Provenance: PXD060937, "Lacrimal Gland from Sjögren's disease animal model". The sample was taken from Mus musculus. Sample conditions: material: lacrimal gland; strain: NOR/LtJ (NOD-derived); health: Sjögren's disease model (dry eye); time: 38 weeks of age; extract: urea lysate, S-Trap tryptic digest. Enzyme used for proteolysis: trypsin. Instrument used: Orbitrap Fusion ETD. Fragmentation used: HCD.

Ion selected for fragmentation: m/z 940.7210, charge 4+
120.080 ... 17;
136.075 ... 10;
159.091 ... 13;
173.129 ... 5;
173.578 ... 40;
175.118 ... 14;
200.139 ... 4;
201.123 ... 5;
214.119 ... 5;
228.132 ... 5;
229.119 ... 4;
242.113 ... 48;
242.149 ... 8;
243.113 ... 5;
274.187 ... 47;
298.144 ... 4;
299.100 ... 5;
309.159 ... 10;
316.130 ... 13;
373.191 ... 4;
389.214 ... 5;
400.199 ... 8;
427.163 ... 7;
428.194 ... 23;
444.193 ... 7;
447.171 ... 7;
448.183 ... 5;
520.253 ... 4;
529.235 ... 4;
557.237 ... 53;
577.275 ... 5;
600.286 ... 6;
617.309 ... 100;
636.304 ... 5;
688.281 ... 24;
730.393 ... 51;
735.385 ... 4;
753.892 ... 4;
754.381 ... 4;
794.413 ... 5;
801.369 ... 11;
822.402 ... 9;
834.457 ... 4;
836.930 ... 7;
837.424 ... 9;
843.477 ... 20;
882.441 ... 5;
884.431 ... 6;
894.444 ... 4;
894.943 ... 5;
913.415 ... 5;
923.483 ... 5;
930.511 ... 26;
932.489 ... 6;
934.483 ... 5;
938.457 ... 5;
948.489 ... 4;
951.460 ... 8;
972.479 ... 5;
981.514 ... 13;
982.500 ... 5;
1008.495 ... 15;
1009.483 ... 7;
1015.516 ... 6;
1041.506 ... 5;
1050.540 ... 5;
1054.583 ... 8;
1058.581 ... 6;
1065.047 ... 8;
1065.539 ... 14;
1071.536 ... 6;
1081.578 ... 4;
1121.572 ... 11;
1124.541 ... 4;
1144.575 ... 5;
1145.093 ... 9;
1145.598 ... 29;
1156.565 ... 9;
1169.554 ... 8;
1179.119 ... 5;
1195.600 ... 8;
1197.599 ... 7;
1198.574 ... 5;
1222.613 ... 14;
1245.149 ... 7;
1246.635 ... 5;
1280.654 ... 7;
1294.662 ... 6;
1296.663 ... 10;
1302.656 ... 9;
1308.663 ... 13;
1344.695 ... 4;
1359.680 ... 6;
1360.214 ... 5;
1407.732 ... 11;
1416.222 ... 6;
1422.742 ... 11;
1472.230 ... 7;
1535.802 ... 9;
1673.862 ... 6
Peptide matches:
#1 [Acetyl]-AQWEMLQNLDSLFLDQLHQVYSQSILPMDVR (confidence 0.99)
PTMs: acetylation on the N-terminus
Chemical formula: C168H259N43O51S2
Matched intensity: 62%
Bond coverage: 23 of 30
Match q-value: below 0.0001
Protein: Signal transducer and activator of transcription (Stat2, Q3UDU1)
Location: 2-32
Measured neutral mass: 3758.855 Da
Order taken from the database: A1-Q2, N8-L9, S11-L12, F13-L17
Matched peaks:
120.08: immonium F
136.08: immonium Y
159.09: immonium W
173.13: internal-SL-CO
175.12: y1
200.14: internal-NL-CO
201.12: internal-SL
214.12: a2
228.13: internal-NL
229.12: internal-LD
242.11: b2
242.15: internal-LQ
274.19: y2
309.16: y5 2+
316.13: internal-WE
373.19: internal-MLQ
389.21: y3
400.20: a3
428.19: b3
447.17: internal-WEM
520.25: y4
557.24: b4
600.29: y5-NH3
617.31: y5
688.28: b5
730.39: y6
801.37: b6
836.93: y14 2+
843.48: y7
930.51: y8
948.49: y16-H2O 2+
1058.58: y9
1145.09: y19 2+
1145.60: y10
1156.57: b9
1245.15: y21 2+
1302.66: y22 2+
1308.66: y11
1407.73: y12
1416.22: y24 2+
1535.80: y13